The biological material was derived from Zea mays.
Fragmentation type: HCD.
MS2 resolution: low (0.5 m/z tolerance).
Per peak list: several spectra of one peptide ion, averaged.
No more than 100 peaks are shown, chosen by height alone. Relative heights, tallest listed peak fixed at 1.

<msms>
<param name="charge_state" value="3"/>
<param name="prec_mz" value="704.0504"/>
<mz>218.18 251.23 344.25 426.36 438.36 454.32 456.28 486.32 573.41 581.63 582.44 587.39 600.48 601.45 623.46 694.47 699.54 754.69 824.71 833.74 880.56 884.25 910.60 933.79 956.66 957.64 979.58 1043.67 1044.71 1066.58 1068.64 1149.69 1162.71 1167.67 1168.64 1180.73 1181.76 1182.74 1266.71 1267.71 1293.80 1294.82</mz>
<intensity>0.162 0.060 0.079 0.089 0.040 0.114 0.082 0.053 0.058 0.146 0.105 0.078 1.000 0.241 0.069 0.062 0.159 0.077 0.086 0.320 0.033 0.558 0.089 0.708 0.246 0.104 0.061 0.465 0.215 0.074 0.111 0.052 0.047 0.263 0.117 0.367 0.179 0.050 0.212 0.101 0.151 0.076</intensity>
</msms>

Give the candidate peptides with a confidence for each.
MIVTSADVLHSWAVPSLGVK
Reliability: 99%
Close rivals: nothing close

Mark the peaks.
600.48 = y6 | 699.54 = y7 | 956.66 = y9 | 1043.67 = y10 | 1180.73 = y11 | 1293.80 = y12 | 754.69 = y14(2+) | 833.74 = y16(2+) | 884.25 = y17(2+) | 933.79 = y18(2+) | 344.25 = b3 | 486.32 = y5-17 | 1162.71 = y11-18 | 824.71 = y16-18(2+) | 601.45 = y6 13C | 957.64 = y9 13C | 1044.71 = y10 13C | 1181.76 = y11 13C | 1294.82 = y12 13C

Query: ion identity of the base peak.
mz=600.48; ion=y6; description=the last 6 residues (PSLGVK), charge 1+

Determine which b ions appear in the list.
b3.

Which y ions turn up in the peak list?
y6, y7, y9, y10, y11, y12, y14, y16, y17 and y18.

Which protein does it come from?
Cytochrome c oxidase subunit 2 (COX2, P00412), residues 180 to 199.